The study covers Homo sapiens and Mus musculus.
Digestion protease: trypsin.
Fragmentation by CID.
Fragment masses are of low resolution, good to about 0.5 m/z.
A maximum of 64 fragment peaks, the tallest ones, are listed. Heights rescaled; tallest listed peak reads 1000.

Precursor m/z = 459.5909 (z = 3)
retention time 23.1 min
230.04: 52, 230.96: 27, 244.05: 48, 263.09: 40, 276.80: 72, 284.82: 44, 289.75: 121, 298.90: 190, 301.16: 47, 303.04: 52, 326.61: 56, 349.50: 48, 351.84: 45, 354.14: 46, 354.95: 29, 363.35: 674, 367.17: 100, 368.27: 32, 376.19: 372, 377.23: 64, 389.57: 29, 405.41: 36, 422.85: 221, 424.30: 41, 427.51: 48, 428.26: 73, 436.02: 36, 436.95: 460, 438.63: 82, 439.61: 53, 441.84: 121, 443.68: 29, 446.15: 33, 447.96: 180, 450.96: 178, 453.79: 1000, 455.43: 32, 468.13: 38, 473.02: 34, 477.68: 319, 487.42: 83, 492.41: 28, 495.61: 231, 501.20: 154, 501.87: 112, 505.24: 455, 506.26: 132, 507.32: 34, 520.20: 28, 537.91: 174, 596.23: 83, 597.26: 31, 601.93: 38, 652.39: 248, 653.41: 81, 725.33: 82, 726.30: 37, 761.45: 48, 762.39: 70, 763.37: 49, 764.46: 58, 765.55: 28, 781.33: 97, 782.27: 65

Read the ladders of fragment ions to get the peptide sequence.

The precursor sits at m/z 459.5909 with charge 3+, so the neutral mass is 1375.751 Da.

y series read C-terminus first; origin at water plus a proton (19.018):
y1 376.19: +357.17 = K(+229.16)
y2 505.24: +129.05 = E
y3 652.39: +147.15 = F
y4 781.33: +128.94 = E
The whole peptide (MH+) lies 595.43 above the last y ion, matching an open gap

b ions read from the N-terminal end; the starting point is a proton (1.007):
b1 367.17: +366.16 = H with the terminal +229.16
b2 468.13: +100.96 = T
b3 596.23: +128.10 = Q
b4 725.33: +129.10 = E
From the final b ion to the full peptide (MH+, water subtracted): 633.42 = an open gap

The matched peptide reads (+229.16)-HTQEFEK(+229.16) and has a calculated mass of 1375.750 Da.

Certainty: very strong
Fragment matches: prec-H2O 3+ at 453.79 | b4 2+ at 363.35 | b5 2+ at 436.95 | y2 at 505.24 | y1 at 376.19 | y3 at 652.39 | b3 2+ at 298.90 | b6 2+ at 501.20 | y2 isotope at 506.26 | b1 at 367.17 | y4 at 781.33 | b3 at 596.23 | b4 at 725.33 | y3 isotope at 653.41 | y1 isotope at 377.23 | b2 at 468.13 | b4 isotope at 726.30 | b1 isotope at 368.27 | b3 isotope at 597.26